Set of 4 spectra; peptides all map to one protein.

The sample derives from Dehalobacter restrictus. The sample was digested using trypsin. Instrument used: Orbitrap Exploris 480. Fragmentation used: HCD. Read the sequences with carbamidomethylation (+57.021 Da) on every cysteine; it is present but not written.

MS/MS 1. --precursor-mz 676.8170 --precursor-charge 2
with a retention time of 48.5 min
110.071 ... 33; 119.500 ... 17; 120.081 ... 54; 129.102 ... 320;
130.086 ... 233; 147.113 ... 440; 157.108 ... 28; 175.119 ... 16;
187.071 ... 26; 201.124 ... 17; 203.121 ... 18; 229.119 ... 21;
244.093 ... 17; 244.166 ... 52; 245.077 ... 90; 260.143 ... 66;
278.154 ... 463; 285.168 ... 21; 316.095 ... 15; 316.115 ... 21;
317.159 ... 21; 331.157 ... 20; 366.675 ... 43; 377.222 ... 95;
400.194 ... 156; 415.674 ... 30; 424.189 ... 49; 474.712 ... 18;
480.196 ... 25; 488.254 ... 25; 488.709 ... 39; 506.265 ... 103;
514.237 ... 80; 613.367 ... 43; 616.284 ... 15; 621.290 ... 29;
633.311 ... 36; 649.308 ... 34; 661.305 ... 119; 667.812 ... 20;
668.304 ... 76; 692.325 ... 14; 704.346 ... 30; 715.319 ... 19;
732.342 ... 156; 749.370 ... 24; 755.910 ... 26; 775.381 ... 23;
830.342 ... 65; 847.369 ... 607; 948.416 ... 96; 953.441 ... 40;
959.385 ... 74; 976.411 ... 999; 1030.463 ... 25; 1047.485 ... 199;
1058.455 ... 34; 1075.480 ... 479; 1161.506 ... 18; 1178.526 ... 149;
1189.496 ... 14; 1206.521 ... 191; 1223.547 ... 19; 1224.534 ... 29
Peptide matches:
  RQDNFADEVMK | 99%
Explained peaks: immonium F = 120.081, y1-H2O = 129.102, y1-NH3 = 130.086, y1 = 147.113, int(AD) = 187.071, int(EV-CO) = 201.124, int(EV) = 229.119, int(QD) = 244.093, int(DE) = 245.077, y2-H2O = 260.143, y2 = 278.154, b2 = 285.168, int(ADE) = 316.115, b5 2+ = 331.157, b6 2+ = 366.675, y3 = 377.222, b3 = 400.194, b7-NH3 2+ = 415.674, b7 2+ = 424.189, b8-NH3 2+ = 480.196, y4-H2O = 488.254, b8 2+ = 488.709, y4 = 506.265, b4 = 514.237, y5 = 621.290, a5 = 633.311, b5 = 661.305, p-H2O 2+ = 667.812, p-NH3 2+ = 668.304, y6 = 692.325, a6 = 704.346, b6-NH3 = 715.319, b6 = 732.342, b7-NH3 = 830.342, b7 = 847.369, a8 = 948.416, y8 = 953.441, b8-NH3 = 959.385, b8 = 976.411, a9 = 1047.485, b9-NH3 = 1058.455, b9 = 1075.480, a10 = 1178.526, b10-NH3 = 1189.496, b10 = 1206.521

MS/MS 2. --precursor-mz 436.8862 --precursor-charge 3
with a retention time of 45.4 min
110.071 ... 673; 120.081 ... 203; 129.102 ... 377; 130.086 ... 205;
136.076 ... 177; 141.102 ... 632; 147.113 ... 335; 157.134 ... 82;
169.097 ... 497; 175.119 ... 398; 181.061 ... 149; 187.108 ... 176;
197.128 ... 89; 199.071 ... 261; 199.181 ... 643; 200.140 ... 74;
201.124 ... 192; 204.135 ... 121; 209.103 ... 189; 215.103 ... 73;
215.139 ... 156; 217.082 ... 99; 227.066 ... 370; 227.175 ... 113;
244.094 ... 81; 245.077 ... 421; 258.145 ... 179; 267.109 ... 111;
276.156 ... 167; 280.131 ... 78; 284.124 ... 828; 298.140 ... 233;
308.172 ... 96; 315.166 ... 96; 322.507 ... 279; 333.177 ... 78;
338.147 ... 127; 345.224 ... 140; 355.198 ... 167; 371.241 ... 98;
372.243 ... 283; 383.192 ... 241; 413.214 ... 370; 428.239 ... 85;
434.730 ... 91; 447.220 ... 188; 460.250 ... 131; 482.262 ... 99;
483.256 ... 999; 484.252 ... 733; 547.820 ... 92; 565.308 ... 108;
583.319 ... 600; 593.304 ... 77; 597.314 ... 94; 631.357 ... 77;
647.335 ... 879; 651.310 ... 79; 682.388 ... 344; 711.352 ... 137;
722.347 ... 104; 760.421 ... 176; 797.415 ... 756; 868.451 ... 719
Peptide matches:
  EDVPADVVAHEK | 99%
Explained peaks: immonium H = 110.071, y1-H2O = 129.102, y1-NH3 = 130.086, int(PA-CO) = 141.102, y1 = 147.113, int(PA) = 169.097, int(DV-CO) = 187.108, int(VP) = 197.128, int(AH) = 209.103, int(DV) = 215.103, a2 = 217.082, b2-H2O = 227.066, b2 = 245.077, y2-H2O = 258.145, int(HE) = 267.109, y2 = 276.156, int(PAD) = 284.124, int(VAH) = 308.172, y9 3+ = 322.507, int(AHE) = 338.147, int(DVPA) = 383.192, y3 = 413.214, y8 2+ = 434.730, int(PADVV) = 482.262, y9 2+ = 483.256, y4 = 484.252, y5-H2O = 565.308, y5 = 583.319, y6 = 682.388, y7 = 797.415, y8 = 868.451

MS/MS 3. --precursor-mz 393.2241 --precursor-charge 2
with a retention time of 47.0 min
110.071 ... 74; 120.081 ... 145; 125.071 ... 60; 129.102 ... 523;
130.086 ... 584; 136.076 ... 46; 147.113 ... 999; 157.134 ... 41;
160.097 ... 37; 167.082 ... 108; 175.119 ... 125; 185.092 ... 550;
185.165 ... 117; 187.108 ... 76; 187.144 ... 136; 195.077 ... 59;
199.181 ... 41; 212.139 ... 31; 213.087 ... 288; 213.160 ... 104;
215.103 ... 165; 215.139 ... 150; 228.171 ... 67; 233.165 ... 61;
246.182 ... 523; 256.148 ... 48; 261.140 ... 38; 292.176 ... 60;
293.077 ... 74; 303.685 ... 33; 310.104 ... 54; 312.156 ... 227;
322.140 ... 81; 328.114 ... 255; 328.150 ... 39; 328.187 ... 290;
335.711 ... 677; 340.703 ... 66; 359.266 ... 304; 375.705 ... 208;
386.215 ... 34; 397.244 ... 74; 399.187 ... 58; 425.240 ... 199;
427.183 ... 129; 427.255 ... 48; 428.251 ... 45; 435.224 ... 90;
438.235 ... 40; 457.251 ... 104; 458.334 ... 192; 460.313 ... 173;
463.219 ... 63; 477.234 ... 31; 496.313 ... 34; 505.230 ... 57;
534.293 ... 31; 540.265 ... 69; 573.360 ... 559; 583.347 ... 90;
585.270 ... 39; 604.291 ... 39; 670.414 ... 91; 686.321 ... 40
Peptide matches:
  DPDVLVK | 99%
Explained peaks: y1-H2O = 129.102, y1-NH3 = 130.086, y1 = 147.113, a2 = 185.092, int(VL-CO) = 185.165, int(DV-CO) = 187.108, b2-H2O = 195.077, b2 = 213.087, int(VL) = 213.160, int(DV) = 215.103, y2-H2O = 228.171, y2 = 246.182, b3-H2O = 310.104, int(PDV) = 312.156, b3 = 328.114, int(DVL) = 328.187, y6 2+ = 335.711, y3 = 359.266, a4 = 399.187, int(PDVL) = 425.240, b4 = 427.183, int(DVLV) = 427.255, y4 = 458.334, b5 = 540.265, y5 = 573.360, y6 = 670.414

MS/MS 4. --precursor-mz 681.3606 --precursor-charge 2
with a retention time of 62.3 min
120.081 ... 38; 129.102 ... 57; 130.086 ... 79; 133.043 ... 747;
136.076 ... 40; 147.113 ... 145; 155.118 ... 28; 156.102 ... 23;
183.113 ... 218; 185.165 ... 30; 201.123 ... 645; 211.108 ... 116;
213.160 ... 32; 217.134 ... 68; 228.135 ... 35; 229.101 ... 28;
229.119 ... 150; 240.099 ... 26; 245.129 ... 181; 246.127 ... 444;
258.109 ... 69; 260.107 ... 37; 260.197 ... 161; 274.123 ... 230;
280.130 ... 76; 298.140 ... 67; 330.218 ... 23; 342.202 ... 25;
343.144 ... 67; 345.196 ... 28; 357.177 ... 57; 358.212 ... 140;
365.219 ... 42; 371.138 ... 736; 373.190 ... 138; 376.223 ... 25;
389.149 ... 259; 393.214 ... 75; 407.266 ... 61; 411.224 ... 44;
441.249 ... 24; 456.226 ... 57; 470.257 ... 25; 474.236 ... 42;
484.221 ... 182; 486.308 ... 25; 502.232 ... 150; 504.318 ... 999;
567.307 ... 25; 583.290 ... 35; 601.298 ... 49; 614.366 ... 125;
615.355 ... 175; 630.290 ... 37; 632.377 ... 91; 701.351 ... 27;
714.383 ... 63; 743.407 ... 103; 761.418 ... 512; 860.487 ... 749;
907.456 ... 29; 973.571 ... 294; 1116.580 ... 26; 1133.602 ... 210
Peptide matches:
  EVCLVEQPFIK | 99%
Explained peaks: immonium F = 120.081, y1-H2O = 129.102, y1-NH3 = 130.086, immonium C(cam) = 133.043, y1 = 147.113, int(LV-CO) = 185.165, a2 = 201.123, b2-H2O = 211.108, int(LV) = 213.160, int(PF-CO) = 217.134, b2 = 229.119, int(EQ-H2O) = 240.099, int(PF) = 245.129, int(CL-CO) = 246.127, int(EQ) = 258.109, int(VC) = 260.107, y2 = 260.197, int(CL) = 274.123, int(LVE) = 342.202, int(VEQ) = 357.177, int(PFI) = 358.212, b3-H2O = 371.138, int(VCL) = 373.190, b3 = 389.149, y3 = 407.266, int(LVEQ) = 470.257, a4 = 474.236, b4-H2O = 484.221, y4-H2O = 486.308, b4 = 502.232, y4 = 504.318, y9 2+ = 567.307, b5-H2O = 583.290, b5 = 601.298, y5-NH3 = 615.355, y5 = 632.377, y6-H2O = 743.407, y6 = 761.418, y7 = 860.487, y8 = 973.571, y9-NH3 = 1116.580, y9 = 1133.602

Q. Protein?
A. Elongation factor Ts (tsf, A0A857DHD2).

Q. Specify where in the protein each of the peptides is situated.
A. EDVPADVVAHEK (113-124), EVCLVEQPFIK (155-165), DPDVLVK (166-172), RQDNFADEVMK (203-213).

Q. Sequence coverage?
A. 41 of 217 residues covered (19%).